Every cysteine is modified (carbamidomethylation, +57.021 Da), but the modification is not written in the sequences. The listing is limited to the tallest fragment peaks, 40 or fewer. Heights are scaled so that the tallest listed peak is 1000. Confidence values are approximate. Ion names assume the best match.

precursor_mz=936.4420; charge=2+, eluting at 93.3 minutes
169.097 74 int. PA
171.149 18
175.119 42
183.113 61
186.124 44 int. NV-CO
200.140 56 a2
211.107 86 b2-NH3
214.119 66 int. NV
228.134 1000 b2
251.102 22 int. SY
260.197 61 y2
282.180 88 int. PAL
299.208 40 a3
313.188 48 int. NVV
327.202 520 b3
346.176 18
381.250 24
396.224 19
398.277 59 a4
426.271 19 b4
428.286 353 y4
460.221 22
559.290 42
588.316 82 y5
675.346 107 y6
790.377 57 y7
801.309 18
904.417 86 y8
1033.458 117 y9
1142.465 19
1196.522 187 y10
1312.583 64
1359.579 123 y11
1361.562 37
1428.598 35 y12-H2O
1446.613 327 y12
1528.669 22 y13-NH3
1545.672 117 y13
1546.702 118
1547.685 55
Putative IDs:
- LNVVSYYENDSCPALK (prob. 99%)
Calculated mass: 1870.8771 Da
Precursor mass error: -4.1 ppm
Matched intensity: 87%
Bond coverage: 12 of 15
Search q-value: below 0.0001
Source protein: Sugar ABC transporter, periplasmic sugar-binding protein (SPO0379, Q5LXG2)
Protein positions: 316-331
Organism: Ruegeria pomeroyi
Residues the ladder does not order: L1-N2, P13-A14, L15-K16

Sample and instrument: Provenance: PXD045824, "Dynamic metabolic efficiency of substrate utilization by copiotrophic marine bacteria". The study's record names Alteromonas macleodii and Ruegeria pomeroyi DSS-3. Sample details: strain: DSS-3; material: cells; medium: acetate. Protein cleavage by trypsin. Which instrument? Orbitrap Fusion.